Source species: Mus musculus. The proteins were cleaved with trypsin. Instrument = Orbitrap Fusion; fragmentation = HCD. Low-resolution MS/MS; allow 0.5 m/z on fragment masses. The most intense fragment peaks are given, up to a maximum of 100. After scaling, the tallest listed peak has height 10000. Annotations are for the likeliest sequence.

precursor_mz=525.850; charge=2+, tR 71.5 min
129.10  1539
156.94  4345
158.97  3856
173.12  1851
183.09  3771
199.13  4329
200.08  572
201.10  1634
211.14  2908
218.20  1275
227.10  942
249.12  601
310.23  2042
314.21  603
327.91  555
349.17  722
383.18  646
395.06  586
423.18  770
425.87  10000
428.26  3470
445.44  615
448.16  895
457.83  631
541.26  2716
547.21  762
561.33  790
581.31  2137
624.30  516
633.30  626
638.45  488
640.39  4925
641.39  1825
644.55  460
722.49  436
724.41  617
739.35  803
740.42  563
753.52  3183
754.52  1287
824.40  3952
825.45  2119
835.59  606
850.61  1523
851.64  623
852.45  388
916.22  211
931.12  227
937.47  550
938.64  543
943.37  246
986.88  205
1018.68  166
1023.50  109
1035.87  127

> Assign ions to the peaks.
y1-H2O 129.10
a2 173.12
b2-H2O 183.09
b2 201.10
y2 218.20
y3-NH3 314.21
a4 383.18
y8(2+) 425.87
y4 428.26
y5 541.26
y6 640.39
y6 iso1 641.39
y7 753.52
y7 iso1 754.52
y8 850.61
y8 iso1 851.64
y9 937.47

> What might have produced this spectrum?
LSPLVLPIAK
Reliability: 0.99